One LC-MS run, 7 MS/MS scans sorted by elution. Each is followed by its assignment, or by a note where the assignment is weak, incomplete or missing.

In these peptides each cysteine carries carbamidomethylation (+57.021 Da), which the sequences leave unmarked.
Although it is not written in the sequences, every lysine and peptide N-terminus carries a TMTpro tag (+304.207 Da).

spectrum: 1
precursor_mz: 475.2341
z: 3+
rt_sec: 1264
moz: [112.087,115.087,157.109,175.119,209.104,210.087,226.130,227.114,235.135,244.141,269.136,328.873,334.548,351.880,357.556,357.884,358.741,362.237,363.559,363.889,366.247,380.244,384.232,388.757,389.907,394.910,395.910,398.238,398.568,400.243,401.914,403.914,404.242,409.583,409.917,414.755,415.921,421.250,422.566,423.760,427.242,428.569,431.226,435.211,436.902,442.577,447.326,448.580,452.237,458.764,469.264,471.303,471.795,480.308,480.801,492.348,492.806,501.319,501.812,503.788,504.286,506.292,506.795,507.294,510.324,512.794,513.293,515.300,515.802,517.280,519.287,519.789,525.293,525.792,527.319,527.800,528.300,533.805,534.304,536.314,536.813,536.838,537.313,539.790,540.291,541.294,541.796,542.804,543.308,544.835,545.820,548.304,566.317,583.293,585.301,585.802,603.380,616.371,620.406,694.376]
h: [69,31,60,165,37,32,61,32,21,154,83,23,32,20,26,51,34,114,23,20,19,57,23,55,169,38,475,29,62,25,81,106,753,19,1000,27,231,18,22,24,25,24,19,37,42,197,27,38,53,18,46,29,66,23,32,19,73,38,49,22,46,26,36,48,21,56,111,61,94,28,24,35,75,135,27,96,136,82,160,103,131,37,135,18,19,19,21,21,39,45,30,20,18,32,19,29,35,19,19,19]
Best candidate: GLQRS(ph)RS(ph)R (0.90)
Peak annotations:
- 175.119: y1
- 362.237: b1
- 603.380: b3
- 380.244: b4^2
- 541.796: b6^2
- 157.109: y1-18
- 244.141: y2-98
- 400.243: y3-98
- 414.755: b5-98^2
- 492.806: b6-98^2
- 447.326: a2
- 442.577: parent-98^3
- 112.087: immonium R-17

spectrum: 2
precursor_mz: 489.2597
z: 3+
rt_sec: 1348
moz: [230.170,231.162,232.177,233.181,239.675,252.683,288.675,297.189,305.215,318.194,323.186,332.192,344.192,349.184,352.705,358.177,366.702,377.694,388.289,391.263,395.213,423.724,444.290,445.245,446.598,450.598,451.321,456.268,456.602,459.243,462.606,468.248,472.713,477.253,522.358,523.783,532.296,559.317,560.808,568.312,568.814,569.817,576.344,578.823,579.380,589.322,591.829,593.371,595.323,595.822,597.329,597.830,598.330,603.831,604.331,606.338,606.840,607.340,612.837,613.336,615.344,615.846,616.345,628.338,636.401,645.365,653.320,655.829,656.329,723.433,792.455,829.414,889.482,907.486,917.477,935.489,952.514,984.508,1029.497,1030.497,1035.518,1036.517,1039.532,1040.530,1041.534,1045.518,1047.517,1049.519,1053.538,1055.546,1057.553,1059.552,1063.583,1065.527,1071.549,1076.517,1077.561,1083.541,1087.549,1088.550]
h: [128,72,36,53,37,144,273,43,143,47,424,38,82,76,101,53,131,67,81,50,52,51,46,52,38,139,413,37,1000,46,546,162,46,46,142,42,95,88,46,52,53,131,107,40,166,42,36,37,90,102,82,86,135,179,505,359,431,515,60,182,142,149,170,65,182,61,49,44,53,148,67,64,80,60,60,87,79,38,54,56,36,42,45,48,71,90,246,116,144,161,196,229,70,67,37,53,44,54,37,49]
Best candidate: RDS(ph)SGGAK (0.98)
Peak annotations:
- 451.321: y1
- 522.358: y2
- 579.380: y3
- 636.401: y4
- 723.433: y5
- 231.162: b1^2
- 576.344: b2
- 288.675: b2^2
- 472.713: b6^2
- 792.455: y6-98
- 907.486: y7-98
- 559.317: b2-17
- 645.365: b3-98
- 323.186: b3-98^2
- 366.702: b4-98^2
- 395.213: b5-98^2
- 423.724: b6-98^2
- 917.477: b7-98
- 459.243: b7-98^2
- 456.602: parent-98^3
- 305.215: cleaved tag

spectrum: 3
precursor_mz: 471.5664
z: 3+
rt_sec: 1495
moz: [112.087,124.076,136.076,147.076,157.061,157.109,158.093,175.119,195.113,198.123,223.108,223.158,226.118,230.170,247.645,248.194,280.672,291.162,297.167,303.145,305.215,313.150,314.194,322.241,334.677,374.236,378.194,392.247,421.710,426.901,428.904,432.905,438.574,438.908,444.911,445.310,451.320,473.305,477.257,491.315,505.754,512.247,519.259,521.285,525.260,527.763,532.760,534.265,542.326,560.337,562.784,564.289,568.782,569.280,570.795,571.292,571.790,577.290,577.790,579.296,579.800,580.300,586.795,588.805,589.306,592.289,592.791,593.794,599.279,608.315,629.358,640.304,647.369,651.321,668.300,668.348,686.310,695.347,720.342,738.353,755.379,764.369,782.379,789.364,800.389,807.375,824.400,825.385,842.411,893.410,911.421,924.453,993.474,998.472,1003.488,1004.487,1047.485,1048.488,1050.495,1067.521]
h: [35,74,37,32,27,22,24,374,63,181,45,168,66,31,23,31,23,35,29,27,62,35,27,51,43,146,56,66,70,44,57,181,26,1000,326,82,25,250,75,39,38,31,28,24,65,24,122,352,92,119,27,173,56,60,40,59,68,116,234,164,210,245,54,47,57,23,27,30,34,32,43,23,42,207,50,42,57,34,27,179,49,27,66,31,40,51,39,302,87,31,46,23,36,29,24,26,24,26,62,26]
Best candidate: S(ph)VSSSSYRR (0.99)
Peak annotations:
- 175.119: y1
- 247.645: y3^2
- 291.162: y4^2
- 668.348: y5
- 334.677: y5^2
- 755.379: y6
- 378.194: y6^2
- 842.411: y7
- 421.710: y7^2
- 157.109: y1-18
- 158.093: y1-17
- 314.194: y2-17
- 477.257: y3-17
- 564.289: y4-17
- 651.321: y5-17
- 738.353: y6-17
- 824.400: y7-18
- 825.385: y7-17
- 924.453: y8-17
- 473.305: b2-98
- 560.337: b3-98
- 640.304: b3-18
- 647.369: b4-98
- 438.908: parent-98^3
- 112.087: immonium R-17
- 136.076: immonium Y
- 305.215: cleaved tag

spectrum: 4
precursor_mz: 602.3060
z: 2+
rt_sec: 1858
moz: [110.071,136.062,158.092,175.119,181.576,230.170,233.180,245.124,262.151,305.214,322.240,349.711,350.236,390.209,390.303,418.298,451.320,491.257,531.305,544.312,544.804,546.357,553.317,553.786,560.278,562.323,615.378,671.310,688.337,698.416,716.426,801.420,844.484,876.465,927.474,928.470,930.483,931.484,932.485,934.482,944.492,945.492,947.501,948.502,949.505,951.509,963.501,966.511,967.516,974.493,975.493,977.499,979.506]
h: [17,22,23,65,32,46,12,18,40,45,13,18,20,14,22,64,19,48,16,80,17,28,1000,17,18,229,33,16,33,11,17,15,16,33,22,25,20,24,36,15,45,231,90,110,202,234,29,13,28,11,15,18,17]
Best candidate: LQS(ph)TQSR (0.98)
Peak annotations:
- 175.119: y1
- 262.151: y2
- 390.209: y3
- 491.257: y4
- 418.298: b1
- 546.357: b2
- 158.092: y1-17
- 245.124: y2-17
- 560.278: y5-98
- 688.337: y6-98
- 615.378: b3-98
- 716.426: b4-98
- 844.484: b5-98
- 390.303: a1
- 553.317: parent-98^2
- 305.214: cleaved tag

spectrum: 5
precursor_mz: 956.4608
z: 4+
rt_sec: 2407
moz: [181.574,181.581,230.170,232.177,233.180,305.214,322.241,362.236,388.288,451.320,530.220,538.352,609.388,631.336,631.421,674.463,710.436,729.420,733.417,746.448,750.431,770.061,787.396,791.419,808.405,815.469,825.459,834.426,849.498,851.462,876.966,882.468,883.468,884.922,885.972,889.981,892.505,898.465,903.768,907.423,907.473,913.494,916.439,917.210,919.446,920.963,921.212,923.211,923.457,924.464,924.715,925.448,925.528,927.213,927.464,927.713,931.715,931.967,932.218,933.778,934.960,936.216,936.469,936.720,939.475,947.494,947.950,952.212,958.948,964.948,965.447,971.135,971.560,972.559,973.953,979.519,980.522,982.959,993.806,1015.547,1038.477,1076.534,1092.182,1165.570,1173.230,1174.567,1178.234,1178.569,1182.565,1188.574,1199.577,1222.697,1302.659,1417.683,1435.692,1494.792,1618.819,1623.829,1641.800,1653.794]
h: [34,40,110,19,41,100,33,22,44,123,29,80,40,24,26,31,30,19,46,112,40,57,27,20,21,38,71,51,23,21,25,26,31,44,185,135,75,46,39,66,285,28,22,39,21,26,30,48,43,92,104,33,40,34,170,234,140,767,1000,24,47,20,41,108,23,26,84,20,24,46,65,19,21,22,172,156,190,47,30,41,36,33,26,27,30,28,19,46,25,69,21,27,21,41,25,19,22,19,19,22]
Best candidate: GLRDS(ph)PSSSEDREEDEPSSRPVTSQTASK (0.70) / GLRDSPS(ph)SSEDREEDEPSSRPVTSQTASK (0.10) / GLRDSPSS(ph)SEDREEDEPSSRPVTSQTASK (0.10) / GLRDSPSSS(ph)EDREEDEPSSRPVTSQTASK (0.05)
Too few site-determining ions to place the modification firmly.
Peak annotations for the first candidate:
- 451.320: y1
- 538.352: y2
- 609.388: y3
- 710.436: y4
- 925.528: y6
- 1222.697: y9
- 733.417: y11^2
- 825.459: y13^2
- 889.981: y14^2
- 947.494: y15^2
- 1076.534: y17^2
- 770.061: y18^3
- 808.405: y19^3
- 362.236: b1
- 631.421: b3
- 746.448: b4
- 1038.477: b25^3
- 729.420: b4-17
- 815.469: b5-98
- 1302.659: b10-98
- 1417.683: b11-98
- 787.396: b12-98^2
- 916.439: b14-98^2
- 973.953: b15-98^2
- 931.967: parent-98^4
- 952.212: parent-17^4
- 530.220: internal-EDRE
- 305.214: cleaved tag
- 932.218: parent-98^4 13C

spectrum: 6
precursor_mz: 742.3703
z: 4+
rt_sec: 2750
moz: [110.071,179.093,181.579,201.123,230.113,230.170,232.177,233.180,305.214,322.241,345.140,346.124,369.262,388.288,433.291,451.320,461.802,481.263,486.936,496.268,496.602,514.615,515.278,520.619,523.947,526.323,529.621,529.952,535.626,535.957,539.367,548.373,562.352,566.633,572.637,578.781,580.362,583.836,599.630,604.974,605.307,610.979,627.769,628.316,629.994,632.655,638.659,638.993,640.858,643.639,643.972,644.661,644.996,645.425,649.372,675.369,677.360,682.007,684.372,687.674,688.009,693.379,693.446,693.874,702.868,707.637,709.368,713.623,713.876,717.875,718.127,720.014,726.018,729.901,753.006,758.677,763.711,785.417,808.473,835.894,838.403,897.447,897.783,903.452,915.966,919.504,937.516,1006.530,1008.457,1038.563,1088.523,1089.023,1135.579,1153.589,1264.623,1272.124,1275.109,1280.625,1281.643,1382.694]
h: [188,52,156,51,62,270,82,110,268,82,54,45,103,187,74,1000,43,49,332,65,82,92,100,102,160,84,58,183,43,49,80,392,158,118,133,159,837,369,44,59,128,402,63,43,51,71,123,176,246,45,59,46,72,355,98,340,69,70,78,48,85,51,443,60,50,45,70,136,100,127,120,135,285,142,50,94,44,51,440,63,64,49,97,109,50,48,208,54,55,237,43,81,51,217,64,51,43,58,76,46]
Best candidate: KQGEDNS(ph)HTQDTEDLEK (0.95)
Peak annotations:
- 451.320: y1
- 580.362: y2
- 693.446: y3
- 808.473: y4
- 937.516: y5
- 1038.563: y6
- 1153.589: y7
- 1281.643: y8
- 1382.694: y9
- 369.262: b1^2
- 433.291: b2^2
- 461.802: b3^2
- 526.323: b4^2
- 583.836: b5^2
- 640.858: b6^2
- 643.639: b11^3
- 758.677: b14^3
- 562.352: y2-18
- 919.504: y5-18
- 1135.579: y7-18
- 1264.623: y8-17
- 675.369: b7-98^2
- 915.966: b11-98^2
- 1088.523: b14-98^2
- 717.875: parent-98^4
- 230.113: internal-TQ
- 345.140: internal-TQD
- 346.124: internal-DTE
- 110.071: immonium H
- 305.214: cleaved tag
- 643.972: b11^3 13C
- 718.127: parent-98^4 13C
- 1089.023: b14-98^2 13C

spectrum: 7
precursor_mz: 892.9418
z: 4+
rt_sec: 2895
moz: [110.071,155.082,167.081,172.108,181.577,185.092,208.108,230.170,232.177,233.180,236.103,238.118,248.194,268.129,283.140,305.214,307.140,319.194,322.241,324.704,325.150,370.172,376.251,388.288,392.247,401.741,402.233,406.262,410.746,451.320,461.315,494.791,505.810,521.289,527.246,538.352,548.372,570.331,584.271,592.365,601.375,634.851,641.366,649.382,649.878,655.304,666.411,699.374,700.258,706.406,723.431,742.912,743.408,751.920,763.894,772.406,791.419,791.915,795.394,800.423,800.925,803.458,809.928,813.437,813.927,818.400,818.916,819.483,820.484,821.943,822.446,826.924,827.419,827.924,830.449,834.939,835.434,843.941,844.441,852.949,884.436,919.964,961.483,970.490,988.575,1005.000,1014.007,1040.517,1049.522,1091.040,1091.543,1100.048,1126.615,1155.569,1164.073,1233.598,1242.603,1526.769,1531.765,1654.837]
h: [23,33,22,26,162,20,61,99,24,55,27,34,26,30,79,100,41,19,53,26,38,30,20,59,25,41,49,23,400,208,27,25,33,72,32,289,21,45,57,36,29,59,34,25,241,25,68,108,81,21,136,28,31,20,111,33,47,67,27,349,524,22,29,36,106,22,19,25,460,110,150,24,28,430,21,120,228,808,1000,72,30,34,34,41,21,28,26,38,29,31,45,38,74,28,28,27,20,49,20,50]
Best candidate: TDGKEEEEQPSTSATQSS(ph)PAPGQSK (0.95)
Peak annotations:
- 451.320: y1
- 538.352: y2
- 666.411: y3
- 723.431: y4
- 820.484: y5
- 410.746: y5^2
- 988.575: y7
- 494.791: y7^2
- 1155.569: y8
- 1242.603: y9
- 406.262: b1
- 521.289: b2
- 505.810: b4^2
- 570.331: b5^2
- 634.851: b6^2
- 699.374: b7^2
- 1526.769: b8
- 763.894: b8^2
- 1654.837: b9
- 827.924: b9^2
- 919.964: b11^2
- 970.490: b12^2
- 1014.007: b13^2
- 1049.522: b14^2
- 1100.048: b15^2
- 1164.073: b16^2
- 649.382: y3-17
- 324.704: y3-18^2
- 706.406: y4-17
- 803.458: y5-17
- 401.741: y5-18^2
- 402.233: y5-17^2
- 818.916: b9-18^2
- 961.483: b12-18^2
- 1005.000: b13-18^2
- 1040.517: b14-18^2
- 1091.040: b15-18^2
- 1091.543: b15-17^2
- 283.140: internal-PGQ
- 370.172: internal-PGQS
- 305.214: cleaved tag

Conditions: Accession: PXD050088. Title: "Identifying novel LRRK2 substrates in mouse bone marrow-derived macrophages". Source species: Mus musculus. Sample details: material: bone marrow-derived macrophages. enzyme=trypsin. Instrument: Orbitrap Eclipse, HCD.